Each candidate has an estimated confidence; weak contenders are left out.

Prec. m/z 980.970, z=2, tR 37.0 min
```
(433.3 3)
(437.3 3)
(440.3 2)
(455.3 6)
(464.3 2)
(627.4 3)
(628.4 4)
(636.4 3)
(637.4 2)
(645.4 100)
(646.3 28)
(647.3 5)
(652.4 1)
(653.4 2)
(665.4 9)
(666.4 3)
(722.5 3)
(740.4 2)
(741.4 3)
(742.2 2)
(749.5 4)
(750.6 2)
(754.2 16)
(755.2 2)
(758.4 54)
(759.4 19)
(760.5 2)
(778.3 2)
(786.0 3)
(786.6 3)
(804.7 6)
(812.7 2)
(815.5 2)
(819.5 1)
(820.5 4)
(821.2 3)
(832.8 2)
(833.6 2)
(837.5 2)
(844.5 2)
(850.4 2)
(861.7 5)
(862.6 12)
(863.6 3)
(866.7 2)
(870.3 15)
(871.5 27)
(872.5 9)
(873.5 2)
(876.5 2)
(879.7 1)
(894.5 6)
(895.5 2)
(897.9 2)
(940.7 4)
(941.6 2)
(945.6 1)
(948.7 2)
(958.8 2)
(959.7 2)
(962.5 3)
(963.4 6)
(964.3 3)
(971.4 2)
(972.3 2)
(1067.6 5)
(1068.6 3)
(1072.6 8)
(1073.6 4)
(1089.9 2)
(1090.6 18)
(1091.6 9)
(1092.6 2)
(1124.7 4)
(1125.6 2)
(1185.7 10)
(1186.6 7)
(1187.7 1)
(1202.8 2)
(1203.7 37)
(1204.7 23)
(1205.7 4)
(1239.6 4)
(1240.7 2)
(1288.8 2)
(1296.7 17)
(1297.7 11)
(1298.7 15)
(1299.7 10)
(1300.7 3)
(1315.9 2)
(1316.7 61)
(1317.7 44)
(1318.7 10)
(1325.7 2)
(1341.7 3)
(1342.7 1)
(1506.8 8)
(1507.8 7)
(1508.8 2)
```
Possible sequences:
* [Gln->pyro-Glu]-QQNTPIGDGPVLLPDNHY (99%)
Mods: cyclisation to pyroglutamate on the N-terminus | Molecular formula: C87H129N23O29 | Bond coverage: 11 of 17 | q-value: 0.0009
Marked peaks:
* 433.3 = y3
* 645.4 = y5
* 758.4 = y6
* 871.5 = y7
* 1067.6 = y9
* 1124.7 = y10
* 1239.6 = y11
* 1296.7 = y12
* 1506.8 = y14
* 754.2 = y14^2
* 804.7 = y15^2
* 861.7 = y16^2
* 455.3 = b4
* 665.4 = b6
* 722.5 = b7
* 894.5 = b9
* 1090.6 = b11
* 1203.7 = b12
* 1316.7 = b13
* 628.4 = y5-17
* 741.4 = y6-17
* 437.3 = b4-18
* 820.5 = b8-17
* 1072.6 = b11-18
* 1185.7 = b12-18
* 1298.7 = b13-18
* 646.3 = y5 13C
* 666.4 = b6 13C
* 759.4 = y6 13C
* 872.5 = y7 13C
* 895.5 = b9 13C
* 1068.6 = y9 13C
* 1091.6 = b11 13C
* 1125.6 = y10 13C
* 1204.7 = b12 13C
* 1240.7 = y11 13C
* 1297.7 = y12 13C
* 1317.7 = b13 13C
* 1507.8 = y14 13C

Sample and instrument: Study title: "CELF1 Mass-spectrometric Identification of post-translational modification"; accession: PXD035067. Source species: Homo sapiens. Experimental condition: strain: MCF-10A; material: cells, GFP-CELF1 immunoprecipitate gel band; genotype: overexpression of GFP-tagged wild-type CELF1; extract: chymotrypsin digest. Proteins were proteolysed with chymotrypsin. MS2 spectra: CID, acquired on Orbitrap Fusion Lumos. Fragment m/z values are accurate only to about 0.5.